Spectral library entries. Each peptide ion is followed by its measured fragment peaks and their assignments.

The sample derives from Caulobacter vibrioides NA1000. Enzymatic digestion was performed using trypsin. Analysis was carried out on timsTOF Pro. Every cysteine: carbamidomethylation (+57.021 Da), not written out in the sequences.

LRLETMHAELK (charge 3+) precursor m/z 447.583
253.085 / 5;
253.156 / 6;
255.173 / 7;
260.198 / 9 <y2>;
270.189 / 5 <b2>;
289.093 / 9;
291.132 / 14;
299.167 / 7 <y5²⁺>;
299.672 / 9;
323.071 / 9;
335.138 / 6;
336.136 / 8;
338.133 / 8;
338.147 / 8 <int(HAE)>;
347.674 / 6;
355.277 / 5 <a3>;
366.251 / 5 <b3-NH3>;
390.244 / 4;
391.208 / 7;
404.211 / 7;
419.241 / 13;
421.302 / 8;
423.235 / 5;
424.673 / 7;
439.242 / 5;
441.192 / 6 <int(TMHA)>;
441.240 / 43 <b7²⁺>;
442.229 / 18;
444.761 / 6;
450.194 / 4;
450.406 / 9;
453.162 / 4;
453.192 / 9;
453.752 / 6;
460.279 / 38 <y4>;
461.166 / 6;
464.170 / 7;
465.235 / 7;
469.239 / 6;
474.243 / 5;
476.740 / 10;
476.764 / 9 <b8²⁺>;
478.307 / 5;
484.318 / 14;
485.206 / 6;
488.282 / 13;
505.234 / 4;
505.266 / 4;
510.257 / 10;
512.322 / 35 <b4>;
513.335 / 8;
527.280 / 6 <y9-H2O²⁺>;
527.352 / 5;
532.273 / 6 <b9-H2O²⁺>;
538.270 / 4;
541.278 / 55 <b9²⁺>;
548.220 / 4;
569.344 / 4;
572.238 / 7;
576.277 / 7;
578.319 / 4;
579.336 / 5 <y5-H2O>;
580.217 / 4;
587.705 / 4;
593.274 / 10;
597.298 / 4;
597.334 / 15 <y5>;
597.357 / 10;
598.335 / 17;
598.350 / 9;
604.269 / 5;
605.316 / 7 <y10-H2O²⁺>;
612.392 / 4;
613.282 / 8;
613.370 / 28 <b5>;
614.345 / 7;
619.383 / 5;
622.275 / 4;
646.349 / 8;
656.331 / 4;
664.310 / 4;
672.378 / 4;
673.393 / 5;
679.315 / 6;
679.348 / 6;
684.417 / 5;
698.402 / 4;
699.403 / 8;
700.190 / 5;
700.366 / 7;
716.408 / 30;
726.383 / 5 <b6-H2O>;
744.402 / 100 <b6>;
746.372 / 4;
750.370 / 4;
762.429 / 6;
853.473 / 19 <a7>;
881.462 / 5 <b7>;
882.471 / 46;
952.437 / 6
Probability: 99%

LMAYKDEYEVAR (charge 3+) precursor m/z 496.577
196.760 / 6;
197.071 / 9;
286.101 / 7;
316.164 / 5 <b3>;
337.150 / 5;
345.225 / 8 <y3>;
347.229 / 21;
365.212 / 7;
371.222 / 12;
373.245 / 6;
375.202 / 8;
381.213 / 6;
387.699 / 12;
404.211 / 6;
405.907 / 10;
407.190 / 14 <int(YKD)>;
439.242 / 6;
443.243 / 7;
446.298 / 7;
456.218 / 6;
465.286 / 7;
467.211 / 10;
467.724 / 10;
474.264 / 19 <y4>;
474.288 / 5;
477.258 / 8;
478.234 / 12;
489.225 / 8;
493.205 / 10;
507.293 / 8;
508.238 / 10;
512.209 / 6;
513.245 / 7;
515.241 / 8;
536.218 / 7;
536.236 / 7 <int(YKDE)>;
537.183 / 8 <int(DEYE)>;
538.237 / 8;
559.837 / 10;
560.335 / 11;
567.762 / 7;
574.282 / 9;
592.286 / 19;
593.269 / 7;
603.257 / 8;
603.273 / 8;
607.276 / 12;
607.858 / 19;
608.328 / 5;
609.274 / 20;
609.367 / 5;
610.391 / 8;
614.318 / 6;
614.796 / 6;
622.302 / 68 <y10²⁺>;
622.836 / 8;
637.303 / 7;
637.334 / 54 <y5>;
639.304 / 7;
660.357 / 6;
666.814 / 8;
667.378 / 9;
671.808 / 9;
676.198 / 5;
693.323 / 5;
705.332 / 7 <b6-NH3>;
705.362 / 16;
707.348 / 6;
707.373 / 7;
714.356 / 6;
723.344 / 9;
743.308 / 7;
743.347 / 6;
756.333 / 7;
766.374 / 33 <y6>;
792.386 / 12;
798.322 / 7;
800.287 / 6;
805.492 / 6;
807.412 / 5;
848.363 / 6;
851.401 / 6 <b7>;
879.419 / 37;
881.392 / 58;
881.407 / 74 <y7>;
891.386 / 11;
899.384 / 7;
902.364 / 6;
910.411 / 8;
965.455 / 6;
986.469 / 6;
993.459 / 5;
1009.492 / 100;
1009.496 / 37 <y8>;
1042.511 / 5;
1172.554 / 12;
1172.557 / 60 <y9>;
1243.596 / 7 <y10>;
1244.586 / 31;
1374.627 / 82 <y11>
Probability: 99%

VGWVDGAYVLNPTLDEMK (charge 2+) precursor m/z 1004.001
272.171 / 5;
343.180 / 10 <b3>;
361.202 / 2;
369.193 / 3;
400.185 / 3;
401.174 / 3;
405.247 / 4;
407.197 / 3 <y3>;
442.248 / 18 <b4>;
456.272 / 5;
458.198 / 1;
485.248 / 4;
487.227 / 4;
499.219 / 4;
522.227 / 3 <y4>;
528.269 / 3;
541.247 / 6;
556.313 / 3;
557.273 / 14 <b5>;
559.222 / 1;
568.234 / 3;
571.341 / 3;
585.297 / 2;
586.256 / 5;
592.390 / 3;
605.297 / 3;
615.232 / 1;
615.307 / 2;
618.359 / 5;
635.294 / 4;
645.416 / 2;
650.312 / 3;
657.329 / 4;
658.344 / 3;
677.228 / 4;
682.236 / 4;
685.321 / 11 <b7>;
710.337 / 4;
731.321 / 4;
738.412 / 3;
752.332 / 2;
773.399 / 3;
787.652 / 4;
794.399 / 2;
814.677 / 2;
816.386 / 2 <y7-NH3>;
816.413 / 2;
833.413 / 23 <y7>;
833.440 / 2;
834.437 / 2;
849.398 / 11;
865.933 / 4;
866.399 / 5;
873.475 / 3;
880.330 / 2;
900.420 / 3;
902.469 / 5;
902.549 / 4;
947.405 / 3;
947.456 / 26 <b9>;
947.776 / 5;
988.484 / 3;
994.993 / 12 <precursor-H2O²⁺>;
996.473 / 9;
996.510 / 2;
998.511 / 3;
1008.614 / 3;
1011.532 / 1;
1016.504 / 2;
1060.547 / 13 <b10>;
1063.501 / 1;
1080.464 / 2;
1155.411 / 1;
1159.599 / 13 <y10>;
1162.591 / 3;
1174.574 / 4 <b11>;
1175.612 / 1;
1186.615 / 3;
1274.610 / 2;
1322.672 / 7 <y11>;
1323.697 / 2;
1348.637 / 2;
1393.678 / 1 <y12>;
1450.751 / 3 <y13>;
1451.716 / 1;
1566.766 / 3;
1576.766 / 2;
2006.988 / 100 <precursor>;
2010.008 / 29
Probability: 99%

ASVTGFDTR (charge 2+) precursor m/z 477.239
213.142 / 4;
240.129 / 9;
258.097 / 3;
259.131 / 4;
270.143 / 7;
276.166 / 14 <y2>;
286.147 / 6;
331.605 / 7;
356.152 / 6;
356.379 / 2;
359.195 / 9 <b4>;
366.196 / 5;
367.806 / 8;
371.180 / 3;
372.202 / 5;
374.163 / 4 <y3-NH3>;
381.182 / 4;
384.718 / 6;
391.197 / 6 <y3>;
392.195 / 5;
392.728 / 4;
395.192 / 3;
398.704 / 5;
399.232 / 3;
401.218 / 3;
418.227 / 5;
425.143 / 6;
433.214 / 10 <y8-NH3²⁺>;
437.117 / 3;
437.703 / 5;
441.751 / 7;
441.810 / 9;
450.231 / 5;
460.224 / 2;
501.316 / 3;
512.252 / 1;
538.259 / 2 <y4>;
543.292 / 3;
550.290 / 4;
583.260 / 3;
588.308 / 4;
591.280 / 5;
595.282 / 86 <y5>;
595.315 / 2;
598.293 / 4;
599.285 / 4;
604.273 / 3;
609.297 / 4;
643.328 / 12;
653.308 / 3;
661.330 / 3;
662.275 / 4;
695.311 / 7;
696.301 / 16;
696.334 / 100 <y6>;
696.356 / 6;
706.304 / 3;
711.380 / 3;
720.340 / 3;
738.359 / 8;
744.336 / 4;
747.454 / 2;
760.371 / 1;
777.389 / 3 <y7-H2O>;
784.416 / 3;
784.437 / 10;
793.382 / 3;
795.395 / 25 <y7>;
805.371 / 3;
864.429 / 7 <y8-H2O>;
866.446 / 3;
868.400 / 2;
882.433 / 7 <y8>;
893.420 / 2;
894.381 / 3;
938.496 / 10
Probability: 99%